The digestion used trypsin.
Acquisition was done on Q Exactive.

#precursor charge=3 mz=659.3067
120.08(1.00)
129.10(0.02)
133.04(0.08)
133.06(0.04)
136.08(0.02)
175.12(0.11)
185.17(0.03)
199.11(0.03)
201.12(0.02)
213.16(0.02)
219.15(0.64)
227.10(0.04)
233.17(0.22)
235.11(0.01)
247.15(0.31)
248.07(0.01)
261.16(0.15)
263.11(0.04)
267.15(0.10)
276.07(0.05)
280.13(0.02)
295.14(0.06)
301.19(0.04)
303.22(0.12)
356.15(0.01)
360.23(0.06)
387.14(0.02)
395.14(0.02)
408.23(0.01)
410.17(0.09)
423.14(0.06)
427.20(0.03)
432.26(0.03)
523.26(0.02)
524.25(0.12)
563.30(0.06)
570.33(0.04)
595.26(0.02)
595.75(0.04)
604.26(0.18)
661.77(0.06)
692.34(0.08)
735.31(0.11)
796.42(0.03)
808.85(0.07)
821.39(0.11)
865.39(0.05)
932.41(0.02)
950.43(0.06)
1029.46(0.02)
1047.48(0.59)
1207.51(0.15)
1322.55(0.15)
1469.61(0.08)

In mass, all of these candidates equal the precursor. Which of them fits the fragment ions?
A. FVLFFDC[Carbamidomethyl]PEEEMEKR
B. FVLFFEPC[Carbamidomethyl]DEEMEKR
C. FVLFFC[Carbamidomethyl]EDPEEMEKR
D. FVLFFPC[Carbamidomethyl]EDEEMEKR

The answer is A. How many b and y ions match? 19 for A, 14 for B, 14 for C and 14 for D.

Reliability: very strong
Interpreted peaks: 120.08 Imm-F, 133.04 Imm-C(cam), 175.12 y1, 185.17 int. VL-CO, 199.11 int. PE-CO, 213.16 int. VL, 219.15 a2, 227.10 int. PE, 233.17 int. LF-CO, 235.11 int. FD-CO, 247.15 b2, 248.07 int. DC[Carbamidomethyl]-CO, 261.16 int. LF, 263.11 int. FD, 267.15 int. FF-CO, 276.07 int. DC[Carbamidomethyl], 295.14 int. FF, 303.22 y2, 356.15 int. PEE, 360.23 b3, 387.14 int. C[Carbamidomethyl]PE, 408.23 int. LFF, 410.17 int. FFD, 423.14 int. FDC[Carbamidomethyl], 432.26 y3, 523.26 int. LFFD, 524.25 y8++, 563.30 y4, 595.26 y9-H2O++, 595.75 y9-NH3++, 604.26 y9++, 661.77 y10++, 692.34 y5, 735.31 y11++, 808.85 y12++, 821.39 y6, 865.39 y13++, 932.41 y7-H2O, 950.43 y7, 1047.48 y8, 1207.51 y9, 1322.55 y10, 1469.61 y11